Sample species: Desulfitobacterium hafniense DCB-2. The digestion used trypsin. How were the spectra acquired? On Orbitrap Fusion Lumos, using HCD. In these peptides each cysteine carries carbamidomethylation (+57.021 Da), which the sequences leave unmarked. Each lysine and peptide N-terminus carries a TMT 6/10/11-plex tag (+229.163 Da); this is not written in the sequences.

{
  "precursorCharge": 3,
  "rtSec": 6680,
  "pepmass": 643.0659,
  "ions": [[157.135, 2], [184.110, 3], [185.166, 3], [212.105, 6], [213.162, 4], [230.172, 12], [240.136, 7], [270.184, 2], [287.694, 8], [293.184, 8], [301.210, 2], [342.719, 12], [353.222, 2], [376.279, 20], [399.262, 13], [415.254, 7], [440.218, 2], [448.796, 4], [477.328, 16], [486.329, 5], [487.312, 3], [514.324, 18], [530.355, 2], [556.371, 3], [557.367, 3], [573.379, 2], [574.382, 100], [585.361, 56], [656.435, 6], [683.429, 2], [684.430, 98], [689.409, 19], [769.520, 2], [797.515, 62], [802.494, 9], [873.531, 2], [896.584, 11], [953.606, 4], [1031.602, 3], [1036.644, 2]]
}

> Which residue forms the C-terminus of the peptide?
Lysine, i.e. K.

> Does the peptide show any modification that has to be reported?
No modifications to list.

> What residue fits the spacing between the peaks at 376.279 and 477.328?
A difference of 101.049 is observed; it matches threonine (T), residue mass 101.048.

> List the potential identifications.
{"ANVAVLVGTALDPTK": "99%"}

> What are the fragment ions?
internal VL-CO (185.166) | internal VL (213.162) | intact tag (230.172) | internal VAV (270.184) | y(3) 2+ (287.694) | b(1) (301.210) | y(1) (376.279) | b(2) (415.254) | y(2) (477.328) | a(3) (486.329) | b(3) (514.324) | y(3)-H2O (556.371) | a(4) (557.367) | y(3) (574.382) | b(4) (585.361) | a(5) (656.435) | b(5) (684.430) | y(4) (689.409) | a(6) (769.520) | b(6) (797.515) | y(5) (802.494) | y(6) (873.531) | b(7) (896.584) | b(8) (953.606) | y(8) (1031.602) | b(9)-H2O (1036.644)

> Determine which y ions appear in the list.
y1, y2, y3, y4, y5, y6 and y8.